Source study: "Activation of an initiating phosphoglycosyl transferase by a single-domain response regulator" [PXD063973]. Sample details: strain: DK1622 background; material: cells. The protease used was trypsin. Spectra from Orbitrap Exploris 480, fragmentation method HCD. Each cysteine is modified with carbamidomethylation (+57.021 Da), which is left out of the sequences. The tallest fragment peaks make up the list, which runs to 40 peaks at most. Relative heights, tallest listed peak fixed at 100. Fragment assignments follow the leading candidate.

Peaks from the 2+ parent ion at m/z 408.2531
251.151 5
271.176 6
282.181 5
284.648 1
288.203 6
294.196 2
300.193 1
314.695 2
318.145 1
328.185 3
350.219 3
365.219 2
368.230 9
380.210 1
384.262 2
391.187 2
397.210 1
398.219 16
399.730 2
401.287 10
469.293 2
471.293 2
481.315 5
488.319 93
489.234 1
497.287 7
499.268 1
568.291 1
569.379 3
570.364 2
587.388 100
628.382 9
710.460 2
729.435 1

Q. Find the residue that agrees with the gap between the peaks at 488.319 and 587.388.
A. The spacing of 99.069 matches valine (V), whose residue mass is 99.068.

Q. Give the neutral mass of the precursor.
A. 814.492 Da, the result of (m/z minus 1.00728) times 2.

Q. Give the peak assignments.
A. 288.20 (y2) | 401.29 (y3) | 488.32 (y4) | 587.39 (y5) | 294.20 (y5++) | 328.19 (b3) | 271.18 (y2-NH3) | 384.26 (y3-NH3) | 471.29 (y4-NH3) | 569.38 (y5-H2O) | 570.36 (y5-NH3) | 397.21 (b4-H2O) | 300.19 (a3)

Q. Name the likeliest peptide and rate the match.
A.
1) DLVSLIR (high)

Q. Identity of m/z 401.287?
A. The peak at m/z 401.287 is assigned to y3, which represents the last 3 residues (LIR), charge 1+.